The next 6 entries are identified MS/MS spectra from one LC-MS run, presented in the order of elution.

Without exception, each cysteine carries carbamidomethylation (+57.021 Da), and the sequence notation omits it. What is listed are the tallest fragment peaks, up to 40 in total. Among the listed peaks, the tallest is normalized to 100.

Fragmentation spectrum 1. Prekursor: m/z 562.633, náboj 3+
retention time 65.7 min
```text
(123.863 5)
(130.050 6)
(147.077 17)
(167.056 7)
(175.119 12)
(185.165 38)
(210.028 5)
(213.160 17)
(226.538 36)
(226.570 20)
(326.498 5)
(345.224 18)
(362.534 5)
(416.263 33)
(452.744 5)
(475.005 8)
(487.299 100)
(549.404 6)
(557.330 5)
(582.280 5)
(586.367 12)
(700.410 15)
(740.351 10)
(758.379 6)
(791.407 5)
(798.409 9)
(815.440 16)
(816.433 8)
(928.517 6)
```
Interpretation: VLGADGSGTLDNVAAGIR (0.99)
Mods: none
Elemental formula: C70H120N22O26
Explained intensity: 65%
Assigned peaks: y1+ = 175.119; a2+ = 185.165; b2+ = 213.160; y3+ = 345.224; y4+ = 416.263; y5+ = 487.299; y6+ = 586.367; y7+ = 700.410; b9-H2O+ = 740.351; y8-NH3+ = 798.409; y8+ = 815.440; y9+ = 928.517

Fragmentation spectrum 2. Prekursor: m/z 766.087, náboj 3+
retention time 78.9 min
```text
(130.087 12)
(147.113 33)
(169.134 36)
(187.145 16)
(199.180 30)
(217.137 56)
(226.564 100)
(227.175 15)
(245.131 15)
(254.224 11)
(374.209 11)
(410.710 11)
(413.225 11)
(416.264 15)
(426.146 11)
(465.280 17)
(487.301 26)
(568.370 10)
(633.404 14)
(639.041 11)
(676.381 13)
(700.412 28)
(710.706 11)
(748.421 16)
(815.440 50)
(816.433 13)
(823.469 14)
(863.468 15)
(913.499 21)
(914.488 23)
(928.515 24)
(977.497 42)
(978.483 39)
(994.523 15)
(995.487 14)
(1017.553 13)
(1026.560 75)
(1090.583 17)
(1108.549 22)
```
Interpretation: IMPIRVLGADGSGTLDNVAAGIR (0.90)
Mods: none
Elemental formula: C98H170N30O31S
Explained intensity: 33%
Assigned peaks: a2+ = 217.137; b2+ = 245.131; y4+ = 416.264; y5+ = 487.301; y7+ = 700.412; y8+ = 815.440; y9+ = 928.515; y21-H2O++ = 1017.553; y21++ = 1026.560

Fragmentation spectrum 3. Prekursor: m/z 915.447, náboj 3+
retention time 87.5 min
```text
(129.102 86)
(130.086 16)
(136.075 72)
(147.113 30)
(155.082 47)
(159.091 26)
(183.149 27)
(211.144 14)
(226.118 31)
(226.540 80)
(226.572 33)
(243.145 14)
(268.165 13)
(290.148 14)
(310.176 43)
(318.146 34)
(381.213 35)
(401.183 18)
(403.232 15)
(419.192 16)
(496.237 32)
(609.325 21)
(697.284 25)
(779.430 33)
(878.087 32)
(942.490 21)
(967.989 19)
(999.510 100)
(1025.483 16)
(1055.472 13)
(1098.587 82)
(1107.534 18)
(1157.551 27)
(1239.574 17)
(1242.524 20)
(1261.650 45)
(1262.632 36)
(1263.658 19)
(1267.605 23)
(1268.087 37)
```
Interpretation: IPGYTYDSTGWNKYVGYGLIDAYK (0.99)
Mods: none
Elemental formula: C130H182N28O38
Explained intensity: 72%
Assigned peaks: y1-H2O+ = 129.102; y1-NH3+ = 130.086; imm(Y) = 136.075; y1+ = 147.113; internal PG = 155.082; imm(W) = 159.091; a2+ = 183.149; b2+ = 211.144; internal NK = 243.145; b3+ = 268.165; y2+ = 310.176; internal PGY = 318.146; y3+ = 381.213; internal PGYT = 419.192; y4+ = 496.237; y5+ = 609.325; internal PGYTYD = 697.284; y7+ = 779.430; y8+ = 942.490; y17++ = 967.989; y9+ = 999.510; y18++ = 1025.483; b10+ = 1055.472; y10+ = 1098.587; y20++ = 1157.551; y11+ = 1261.650; y22++ = 1267.605

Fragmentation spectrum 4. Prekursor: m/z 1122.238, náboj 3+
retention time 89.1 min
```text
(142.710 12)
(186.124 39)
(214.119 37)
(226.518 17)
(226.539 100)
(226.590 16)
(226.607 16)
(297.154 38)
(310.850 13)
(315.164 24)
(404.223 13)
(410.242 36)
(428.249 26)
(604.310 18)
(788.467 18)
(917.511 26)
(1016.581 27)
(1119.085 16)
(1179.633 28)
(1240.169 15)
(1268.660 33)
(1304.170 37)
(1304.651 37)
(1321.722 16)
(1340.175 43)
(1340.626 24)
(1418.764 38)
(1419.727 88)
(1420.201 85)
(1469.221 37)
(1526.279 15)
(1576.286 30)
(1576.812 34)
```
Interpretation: NVTLVCAAGNENRPSLSYPAAYVETIAVGATR (0.90)
Mods: only the fixed ones
Elemental formula: C145H234N42O48S
Explained intensity: 48%
Assigned peaks: a2+ = 186.124; b2+ = 214.119; b3-H2O+ = 297.154; b3+ = 315.164; y4+ = 404.223; b4-H2O+ = 410.242; b4+ = 428.249; y8+ = 788.467; y9+ = 917.511; y10+ = 1016.581; y11+ = 1179.633; y24++ = 1268.660; y25++ = 1304.170; y13+ = 1321.722; y14+ = 1418.764; y28++ = 1469.221; y30++ = 1576.286

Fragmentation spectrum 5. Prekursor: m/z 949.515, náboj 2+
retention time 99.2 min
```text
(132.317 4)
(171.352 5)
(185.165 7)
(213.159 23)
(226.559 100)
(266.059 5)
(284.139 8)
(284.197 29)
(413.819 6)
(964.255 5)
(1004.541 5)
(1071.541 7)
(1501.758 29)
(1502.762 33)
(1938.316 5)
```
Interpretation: IVAIPWFTDAGILYYR (0.90)
Mods: none
Elemental formula: C94H136N20O22
Explained intensity: 47%
Assigned peaks: a2+ = 185.165; b2+ = 213.159; b3+ = 284.197; y9+ = 1071.541; y12+ = 1501.758; y12+ M+1 = 1502.762

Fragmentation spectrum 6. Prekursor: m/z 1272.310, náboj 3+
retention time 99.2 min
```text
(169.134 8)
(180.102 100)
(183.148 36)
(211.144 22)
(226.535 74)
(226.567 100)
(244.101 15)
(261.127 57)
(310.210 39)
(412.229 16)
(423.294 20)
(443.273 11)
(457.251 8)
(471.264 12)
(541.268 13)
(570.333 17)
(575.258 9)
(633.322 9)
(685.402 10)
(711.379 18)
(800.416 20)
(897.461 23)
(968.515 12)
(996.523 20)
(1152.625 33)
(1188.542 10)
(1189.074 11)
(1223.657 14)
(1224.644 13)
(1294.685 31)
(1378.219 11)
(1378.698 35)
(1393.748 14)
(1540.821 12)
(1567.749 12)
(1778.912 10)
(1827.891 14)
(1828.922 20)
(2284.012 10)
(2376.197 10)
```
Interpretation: IM(+15.99)PIVIFDDPALVGGNGYVGDDFVAAGIVWAVDHGAK (0.90)
Mods: oxidation on M2
Elemental formula: C176H264N42O51S
Explained intensity: 32%
Assigned peaks: b2+ = 261.127; internal PIV = 310.210; y4+ = 412.229; internal PIVI = 423.294; internal M(+15.99)PIV = 457.251; b4+ = 471.264; b5+ = 570.333; y11+ = 1152.625; y12+ = 1223.657; y13+ = 1294.685; y28++ = 1378.219; y14+ = 1393.748; y15+ = 1540.821; y18+ = 1827.891

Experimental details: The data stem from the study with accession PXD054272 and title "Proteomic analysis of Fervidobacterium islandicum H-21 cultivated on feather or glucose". Sample from Fervidobacterium islandicum. Bead-beating protein extraction, short SDS-PAGE migration, single-band excision, cysteine alkylation, trypsin digestion; data-dependent LC-MS/MS on an Orbitrap Exploris 480; spectral-count quantification. Sample details: strain: H-21; genome: CP126499. Digestion of the proteins employed trypsin. The instrument in this experiment was Orbitrap Exploris 480.